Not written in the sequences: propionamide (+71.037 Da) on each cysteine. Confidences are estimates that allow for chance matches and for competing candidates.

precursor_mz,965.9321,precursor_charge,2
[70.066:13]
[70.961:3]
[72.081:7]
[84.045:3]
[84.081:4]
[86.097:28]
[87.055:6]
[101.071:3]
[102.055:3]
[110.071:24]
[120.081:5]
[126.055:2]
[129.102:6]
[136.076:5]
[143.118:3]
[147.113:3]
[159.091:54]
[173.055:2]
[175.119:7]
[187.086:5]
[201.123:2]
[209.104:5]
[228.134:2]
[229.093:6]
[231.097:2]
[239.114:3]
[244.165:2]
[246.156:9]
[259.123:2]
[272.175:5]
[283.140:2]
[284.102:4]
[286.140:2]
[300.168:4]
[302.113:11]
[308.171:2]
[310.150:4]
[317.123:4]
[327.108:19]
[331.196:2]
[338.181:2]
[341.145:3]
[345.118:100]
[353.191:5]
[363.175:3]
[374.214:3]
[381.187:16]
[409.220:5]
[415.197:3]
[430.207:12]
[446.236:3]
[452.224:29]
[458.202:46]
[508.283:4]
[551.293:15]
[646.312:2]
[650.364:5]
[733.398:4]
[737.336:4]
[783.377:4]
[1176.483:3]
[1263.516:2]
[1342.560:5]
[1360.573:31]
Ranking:
1. [Carbamyl]-DWILPSDYDHAEAEAR 80%
Measured neutral mass: 1929.850 Da
Peak labels: 70.066 (P immonium), 84.045 (E-H2O immonium), 86.097 (L/I immonium), 102.055 (E immonium), 110.071 (H immonium), 136.076 (Y immonium), 159.091 (W immonium), 175.119 (y1), 209.104 (internal HA), 246.156 (y2), 272.175 (internal WI-CO), 300.168 (internal WI), 317.123 (a2), 327.108 (b2-H2O), 345.118 (b2), 430.207 (a3), 446.236 (y4), 458.202 (b3), 646.312 (y6), 737.336 (y13^2), 783.377 (y7), 1176.483 (y10), 1263.516 (y11), 1342.560 (y12-H2O), 1360.573 (y12)

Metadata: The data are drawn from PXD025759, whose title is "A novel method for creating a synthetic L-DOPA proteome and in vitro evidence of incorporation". Sample species: Homo sapiens. Sample conditions: strain: SH-SY5Y; material: cell lysate tryptic digest (pooled, untreated cells); treatment: none (unconverted control digest); dose: none. Enzyme: trypsin. Mass spectrometer: Q Exactive.